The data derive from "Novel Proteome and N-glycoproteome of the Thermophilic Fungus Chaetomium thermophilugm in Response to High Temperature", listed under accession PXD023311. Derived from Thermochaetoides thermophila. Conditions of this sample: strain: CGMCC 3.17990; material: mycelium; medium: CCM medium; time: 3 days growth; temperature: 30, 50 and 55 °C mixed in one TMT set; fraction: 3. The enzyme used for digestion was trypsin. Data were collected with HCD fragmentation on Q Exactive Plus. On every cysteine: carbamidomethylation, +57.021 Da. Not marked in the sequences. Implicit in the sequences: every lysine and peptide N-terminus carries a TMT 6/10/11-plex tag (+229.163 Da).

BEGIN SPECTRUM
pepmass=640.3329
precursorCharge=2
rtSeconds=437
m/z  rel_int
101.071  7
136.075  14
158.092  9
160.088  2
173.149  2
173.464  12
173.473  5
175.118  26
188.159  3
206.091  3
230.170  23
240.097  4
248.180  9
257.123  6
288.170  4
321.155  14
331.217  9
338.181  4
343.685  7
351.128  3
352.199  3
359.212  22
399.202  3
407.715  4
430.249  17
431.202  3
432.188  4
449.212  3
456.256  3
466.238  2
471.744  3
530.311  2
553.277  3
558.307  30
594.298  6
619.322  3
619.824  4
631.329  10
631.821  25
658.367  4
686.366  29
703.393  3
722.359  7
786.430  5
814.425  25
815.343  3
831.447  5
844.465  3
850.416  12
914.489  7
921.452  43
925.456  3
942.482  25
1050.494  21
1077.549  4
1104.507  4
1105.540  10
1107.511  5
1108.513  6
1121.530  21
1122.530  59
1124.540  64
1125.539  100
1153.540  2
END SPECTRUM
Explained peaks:
175.12: y1 +R
338.18: y2 +Y
466.24: y3 +Q
594.30: y4 +Q
722.36: y5 +Q
850.42: y6 +Q
921.45: y7 +A
359.21: b1 +E
430.25: b2 +A
558.31: b3 +Q
686.37: b4 +Q
814.43: b5 +Q
942.48: b6 +Q
1105.54: b7 +Y
158.09: y1-NH3
321.16: y2-NH3
449.21: y3-NH3
925.46: b6-NH3
331.22: a1
530.31: a3
658.37: a4
786.43: a5
914.49: a6
1077.55: a7
631.33: precursor-H2O 2+
631.82: precursor-NH3 2+
257.12: int QQ
101.07: immonium Q
136.08: immonium Y
230.17: whole tag
Plausible peptides: {"EAQQQQYR": "99%"}
Elemental formula: C51[13C]4H87N16[15N]O18
Backbone bonds with an ion: 7 of 7
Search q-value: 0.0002
Source protein: SANT domain-containing protein (CTHT_0015680, G0S219)
Position in protein: 2409-2416